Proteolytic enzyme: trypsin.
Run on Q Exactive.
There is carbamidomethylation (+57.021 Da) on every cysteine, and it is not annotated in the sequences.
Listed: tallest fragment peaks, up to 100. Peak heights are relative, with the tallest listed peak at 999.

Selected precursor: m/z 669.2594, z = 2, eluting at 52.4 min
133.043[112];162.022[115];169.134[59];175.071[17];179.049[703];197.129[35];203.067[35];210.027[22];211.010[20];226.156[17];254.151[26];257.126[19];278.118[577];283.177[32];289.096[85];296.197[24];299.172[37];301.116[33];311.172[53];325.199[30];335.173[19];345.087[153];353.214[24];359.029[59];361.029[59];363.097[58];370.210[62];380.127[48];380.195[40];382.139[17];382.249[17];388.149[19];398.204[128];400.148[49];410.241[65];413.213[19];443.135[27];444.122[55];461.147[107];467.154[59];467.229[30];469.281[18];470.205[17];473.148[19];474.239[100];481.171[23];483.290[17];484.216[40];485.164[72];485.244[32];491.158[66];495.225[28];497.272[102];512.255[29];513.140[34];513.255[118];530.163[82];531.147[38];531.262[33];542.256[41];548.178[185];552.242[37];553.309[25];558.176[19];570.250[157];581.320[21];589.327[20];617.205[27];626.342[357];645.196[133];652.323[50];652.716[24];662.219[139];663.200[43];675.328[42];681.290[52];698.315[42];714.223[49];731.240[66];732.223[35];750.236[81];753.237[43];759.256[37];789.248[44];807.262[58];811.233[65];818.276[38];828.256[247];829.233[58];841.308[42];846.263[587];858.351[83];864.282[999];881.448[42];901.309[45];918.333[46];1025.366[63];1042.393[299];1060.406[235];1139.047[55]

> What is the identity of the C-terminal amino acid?
Cysteine (C).

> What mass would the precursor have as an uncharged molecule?
Using (m/z − 1.00728) × 2, the mass is 1336.504 Da.

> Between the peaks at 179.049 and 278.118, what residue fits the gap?
The two peaks differ by 99.069; this matches valine (V), residue mass 99.068.

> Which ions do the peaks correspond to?
  133.043 C(cam) immonium
  169.134 int(PV-CO)
  175.071 a(2)
  179.049 y(1)
  197.129 int(PV)
  203.067 b(2)
  254.151 int(GPV)
  278.118 y(2)
  289.096 int(CQ)
  296.197 int(PVV)
  301.116 int(QGD)
  311.172 int(GGPV)
  345.087 b(3)-H2O
  363.097 b(3)
  388.149 int(QGDS)
  461.147 int(CQGD)
  473.148 b(4)-H2O
  474.239 y(4)
  491.158 b(4)
  530.163 b(5)-H2O
  531.147 b(5)-NH3
  531.262 y(5)
  548.178 b(5)
  645.196 b(6)-H2O
  663.200 b(6)
  732.223 b(7)-H2O
  750.236 b(7)
  789.248 b(8)-H2O
  807.262 b(8)
  846.263 b(9)-H2O
  864.282 b(9)
  1042.393 b(11)-H2O
  1060.406 b(11)

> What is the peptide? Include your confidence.
DSCQGDSGGPVVC
Confidence in the match: 99%
Next best: none

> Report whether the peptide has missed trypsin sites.
No, none.

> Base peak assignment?
m/z 864.282 represents b(9), namely the first 9 residues (DSCQGDSGG), charge 1+.

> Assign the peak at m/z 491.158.
That peak, m/z 491.158, is b(4): the first 4 residues (DSCQ), charge 1+.